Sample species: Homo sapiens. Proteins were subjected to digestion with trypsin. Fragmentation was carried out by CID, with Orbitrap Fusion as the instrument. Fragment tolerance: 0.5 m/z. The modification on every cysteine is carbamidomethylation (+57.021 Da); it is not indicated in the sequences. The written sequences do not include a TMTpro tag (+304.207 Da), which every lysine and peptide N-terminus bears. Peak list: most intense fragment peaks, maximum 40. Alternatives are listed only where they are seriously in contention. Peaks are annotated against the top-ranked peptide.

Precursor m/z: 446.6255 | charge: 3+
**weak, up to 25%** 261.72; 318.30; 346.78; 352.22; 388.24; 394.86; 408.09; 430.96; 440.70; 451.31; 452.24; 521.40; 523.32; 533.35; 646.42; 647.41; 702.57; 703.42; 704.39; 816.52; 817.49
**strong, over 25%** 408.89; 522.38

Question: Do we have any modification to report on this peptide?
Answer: No, none to report.

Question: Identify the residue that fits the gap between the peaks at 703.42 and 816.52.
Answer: The residue mass of leucine or isoleucine (L/I) is 113.08, which matches the gap of 113.10.

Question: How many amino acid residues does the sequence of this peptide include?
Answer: It contains 7 residues.

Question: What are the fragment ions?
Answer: y1 +K = 451.31, y2 +A = 522.38, y2^2+ = 261.72, y3^2+ +I = 318.30, y4^2+ +G = 346.78, b2 +DL = 533.35, b3 +I = 646.42, b4 +G = 703.42, b4^2+ = 352.22, b5 +I = 816.52, b5^2+ = 408.89, y1 iso1 = 452.24, y2 iso1 = 523.32, b3 iso1 = 647.41, b4 iso1 = 704.39, b5 iso1 = 817.49

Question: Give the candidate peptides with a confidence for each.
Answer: DLIGIAK
Estimated confidence: 0.99

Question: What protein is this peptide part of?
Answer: Probable ATP-dependent RNA helicase DDX46 (DDX46, Q7L014), residues 411 to 417.

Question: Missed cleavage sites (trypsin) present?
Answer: No.

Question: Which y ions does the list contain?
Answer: y1, y2, y3 and y4.